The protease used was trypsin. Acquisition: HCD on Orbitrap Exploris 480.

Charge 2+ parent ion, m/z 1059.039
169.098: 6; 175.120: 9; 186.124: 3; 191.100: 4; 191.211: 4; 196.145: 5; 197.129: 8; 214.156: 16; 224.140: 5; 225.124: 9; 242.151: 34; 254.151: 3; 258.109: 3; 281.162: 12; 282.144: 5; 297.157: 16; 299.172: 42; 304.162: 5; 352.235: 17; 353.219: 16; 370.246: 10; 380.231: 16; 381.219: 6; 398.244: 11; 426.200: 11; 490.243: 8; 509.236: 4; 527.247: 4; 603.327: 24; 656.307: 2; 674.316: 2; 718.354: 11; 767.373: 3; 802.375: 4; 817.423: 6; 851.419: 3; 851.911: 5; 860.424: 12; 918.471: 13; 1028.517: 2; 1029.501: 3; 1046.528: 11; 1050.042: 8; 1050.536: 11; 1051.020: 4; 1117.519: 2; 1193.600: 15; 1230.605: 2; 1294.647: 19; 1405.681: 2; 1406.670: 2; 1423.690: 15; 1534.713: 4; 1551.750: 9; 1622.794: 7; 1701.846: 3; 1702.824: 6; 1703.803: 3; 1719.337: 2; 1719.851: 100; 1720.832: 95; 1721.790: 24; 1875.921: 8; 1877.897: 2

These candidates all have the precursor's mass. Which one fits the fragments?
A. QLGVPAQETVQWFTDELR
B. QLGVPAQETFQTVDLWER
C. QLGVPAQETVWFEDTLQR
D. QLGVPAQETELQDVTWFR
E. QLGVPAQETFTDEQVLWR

Candidate B.

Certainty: 99%
Fragment assignments: 169.098 is internal PA, 175.120 is y1, 197.129 is internal VP, 214.156 is a2, 224.140 is b2-H2O, 225.124 is b2-NH3, 242.151 is b2, 254.151 is internal GVP, 258.109 is internal QE, 281.162 is b3-H2O, 282.144 is b3-NH3, 297.157 is internal PAQ, 299.172 is b3, 304.162 is y2, 370.246 is a4, 380.231 is b4-H2O, 398.244 is b4, 426.200 is internal PAQE, 490.243 is y3, 527.247 is internal PAQET, 603.327 is y4, 674.316 is internal PAQETF, 718.354 is y5, 767.373 is y12-H2O 2+, 817.423 is y6, 851.419 is y14-H2O 2+, 851.911 is y14-NH3 2+, 860.424 is y14 2+, 918.471 is y7, 1028.517 is y8-H2O, 1029.501 is y8-NH3, 1046.528 is y8, 1050.042 is precursor-H2O 2+, 1050.536 is precursor-NH3 2+, 1193.600 is y9, 1294.647 is y10, 1405.681 is y11-H2O, 1406.670 is y11-NH3, 1423.690 is y11, 1534.713 is y12-NH3, 1551.750 is y12, 1622.794 is y13, 1702.824 is y14-NH3, 1719.851 is y14, 1875.921 is y16